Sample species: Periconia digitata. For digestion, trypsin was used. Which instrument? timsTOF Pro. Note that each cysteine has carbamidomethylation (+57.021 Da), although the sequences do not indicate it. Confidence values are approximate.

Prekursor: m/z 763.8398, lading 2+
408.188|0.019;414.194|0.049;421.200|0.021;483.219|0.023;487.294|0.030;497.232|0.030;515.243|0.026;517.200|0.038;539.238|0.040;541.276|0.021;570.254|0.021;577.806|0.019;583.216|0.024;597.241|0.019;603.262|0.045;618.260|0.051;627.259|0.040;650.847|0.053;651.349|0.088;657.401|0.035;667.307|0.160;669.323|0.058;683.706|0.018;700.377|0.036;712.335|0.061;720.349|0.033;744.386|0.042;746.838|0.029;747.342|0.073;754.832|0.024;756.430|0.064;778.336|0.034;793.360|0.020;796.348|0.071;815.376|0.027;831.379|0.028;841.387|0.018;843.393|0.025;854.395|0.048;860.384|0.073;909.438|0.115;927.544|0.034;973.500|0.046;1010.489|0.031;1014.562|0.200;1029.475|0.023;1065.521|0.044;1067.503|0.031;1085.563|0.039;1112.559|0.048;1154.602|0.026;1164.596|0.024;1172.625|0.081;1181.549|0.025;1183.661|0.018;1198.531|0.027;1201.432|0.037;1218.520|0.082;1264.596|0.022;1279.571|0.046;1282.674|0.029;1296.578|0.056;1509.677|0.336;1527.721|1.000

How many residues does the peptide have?
Number of residues: 13.

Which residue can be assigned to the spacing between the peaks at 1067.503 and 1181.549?
The separation is 114.046, consistent with asparagine (N) at residue mass 114.043.

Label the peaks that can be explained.
570.25  y4
667.31  y5 +P
796.35  y6 +E
909.44  y7 +L
1010.49  y8 +T
1067.50  y9 +G
1181.55  y10 +N
1296.58  y11 +D
517.20  b5
618.26  b6 +T
860.38  b8 +LE
778.34  y6-H2O
497.23  y8-NH3++
1279.57  y11-NH3
754.83  precursor-H2O++

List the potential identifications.
MVDNGTLEPEYMK 99%

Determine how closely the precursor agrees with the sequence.
The mass error is -9.3 ppm, as the calculated m/z is 763.8469.

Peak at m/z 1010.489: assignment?
m/z 1010.489 = y8; the last 8 residues (TLEPEYMK), charge 1+.

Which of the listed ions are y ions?
y4, y5, y6, y7, y8, y9, y10 and y11.